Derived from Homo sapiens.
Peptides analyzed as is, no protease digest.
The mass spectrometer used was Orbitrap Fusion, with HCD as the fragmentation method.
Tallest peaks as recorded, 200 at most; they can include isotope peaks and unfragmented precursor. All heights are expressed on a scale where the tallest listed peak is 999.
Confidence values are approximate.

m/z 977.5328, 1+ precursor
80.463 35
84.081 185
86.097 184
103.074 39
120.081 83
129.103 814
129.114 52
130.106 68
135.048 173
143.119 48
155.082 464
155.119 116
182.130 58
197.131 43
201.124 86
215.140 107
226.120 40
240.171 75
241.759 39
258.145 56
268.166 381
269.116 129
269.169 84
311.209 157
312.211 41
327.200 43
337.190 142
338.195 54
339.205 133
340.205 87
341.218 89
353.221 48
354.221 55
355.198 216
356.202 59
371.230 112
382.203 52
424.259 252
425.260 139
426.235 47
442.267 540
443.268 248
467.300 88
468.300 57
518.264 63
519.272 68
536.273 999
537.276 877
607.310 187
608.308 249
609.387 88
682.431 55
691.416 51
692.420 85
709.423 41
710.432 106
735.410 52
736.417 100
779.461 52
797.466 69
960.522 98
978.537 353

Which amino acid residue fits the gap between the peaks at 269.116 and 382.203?
A difference of 113.087 is observed; it matches leucine or isoleucine (L/I), residue mass 113.084.

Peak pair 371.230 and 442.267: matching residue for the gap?
gap=71.037; residue=alanine (A); residue mass=71.037

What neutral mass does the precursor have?
The m/z less the proton mass (1.00728), all multiplied by 1, is 976.526 Da.

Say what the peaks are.
| m/z | ion |
|---|---|
| 84.08 | immonium K-NH3 |
| 86.10 | immonium L/I |
| 215.14 | a2 |
| 226.12 | int. APG |
| 258.15 | int. GIS |
| 268.17 | int. PGI |
| 269.12 | y2 |
| 269.17 | int. PGI isotope |
| 339.21 | int. APGI |
| 355.20 | int. PGIS |
| 356.20 | int. PGIS isotope |
| 371.23 | b3 |
| 382.20 | y3 |
| 424.26 | b4-H2O |
| 425.26 | b4-H2O isotope |
| 442.27 | b4 |
| 443.27 | b4 isotope |
| 518.26 | y5-H2O |
| 536.27 | y5 |
| 607.31 | y6 |
| 691.42 | b7-H2O |
| 709.42 | b7 |
| 735.41 | y7 |
| 960.52 | prec-NH3 |

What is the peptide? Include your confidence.
ELKAPGISY 99%

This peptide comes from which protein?
Phosphoinositide 3-kinase regulatory subunit 5 (PIK3R5, Q8WYR1), residues 133 to 141.

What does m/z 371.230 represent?
That's b3 at m/z 371.230, in other words the first 3 residues (ELK), charge 1+.

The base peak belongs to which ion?
Identity of m/z 536.273: y5 - the last 5 residues (PGISY), charge 1+.